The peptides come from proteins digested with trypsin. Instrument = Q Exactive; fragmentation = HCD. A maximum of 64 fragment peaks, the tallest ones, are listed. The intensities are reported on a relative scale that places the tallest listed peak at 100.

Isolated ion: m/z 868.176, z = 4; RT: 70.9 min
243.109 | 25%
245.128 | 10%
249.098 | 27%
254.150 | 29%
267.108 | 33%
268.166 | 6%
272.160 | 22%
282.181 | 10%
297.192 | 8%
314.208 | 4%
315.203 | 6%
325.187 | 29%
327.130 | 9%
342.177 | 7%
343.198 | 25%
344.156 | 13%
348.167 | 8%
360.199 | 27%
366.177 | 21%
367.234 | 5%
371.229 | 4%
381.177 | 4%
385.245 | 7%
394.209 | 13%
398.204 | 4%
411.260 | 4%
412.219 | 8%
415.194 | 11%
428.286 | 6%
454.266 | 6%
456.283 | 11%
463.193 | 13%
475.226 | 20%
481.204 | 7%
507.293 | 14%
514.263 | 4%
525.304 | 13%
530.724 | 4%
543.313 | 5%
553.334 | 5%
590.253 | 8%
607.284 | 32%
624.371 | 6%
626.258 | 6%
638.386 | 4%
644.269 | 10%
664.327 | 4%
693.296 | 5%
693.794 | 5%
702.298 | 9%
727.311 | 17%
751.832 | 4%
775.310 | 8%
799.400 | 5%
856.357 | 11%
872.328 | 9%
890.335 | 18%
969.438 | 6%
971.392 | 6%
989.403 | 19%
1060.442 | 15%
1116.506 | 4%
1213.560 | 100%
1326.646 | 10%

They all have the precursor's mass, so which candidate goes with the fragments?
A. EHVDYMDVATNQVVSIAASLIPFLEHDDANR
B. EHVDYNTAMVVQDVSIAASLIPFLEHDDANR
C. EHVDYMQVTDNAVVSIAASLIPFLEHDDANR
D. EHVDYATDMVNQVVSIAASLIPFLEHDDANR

Answer: A
Compare the matched b and y ions: 23 for A, 17 for B, 19 for C and 18 for D.

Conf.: 99%
Peak labels:
| m/z | ion |
|---|---|
| 243.11 | y6+++ |
| 245.13 | internal PF |
| 249.10 | b2-H2O |
| 254.15 | internal VAT-H2O |
| 267.11 | b2 |
| 272.16 | internal VAT |
| 314.21 | internal SLI |
| 342.18 | internal NQV |
| 343.20 | internal SIAA |
| 344.16 | internal TNQ |
| 348.17 | b3-H2O |
| 360.20 | y3 |
| 366.18 | b3 |
| 371.23 | internal VSIA |
| 385.25 | internal ASLI |
| 411.26 | internal SLIP |
| 415.19 | internal ATNQ |
| 463.19 | b4-H2O |
| 475.23 | y4 |
| 481.20 | b4 |
| 530.72 | b9++ |
| 590.25 | y5 |
| 607.28 | y10++ |
| 626.26 | b5-H2O |
| 644.27 | b5 |
| 693.30 | b12-H2O++ |
| 693.79 | b12-H2O++ 13C |
| 702.30 | b12++ |
| 727.31 | y6 |
| 751.83 | b13++ |
| 775.31 | b6 |
| 799.40 | y14++ |
| 856.36 | y7 |
| 872.33 | b7-H2O |
| 890.34 | b7 |
| 969.44 | y8 |
| 971.39 | b8-H2O |
| 989.40 | b8 |
| 1060.44 | b9 |
| 1116.51 | y9 |
| 1213.56 | y10 |
| 1326.65 | y11 |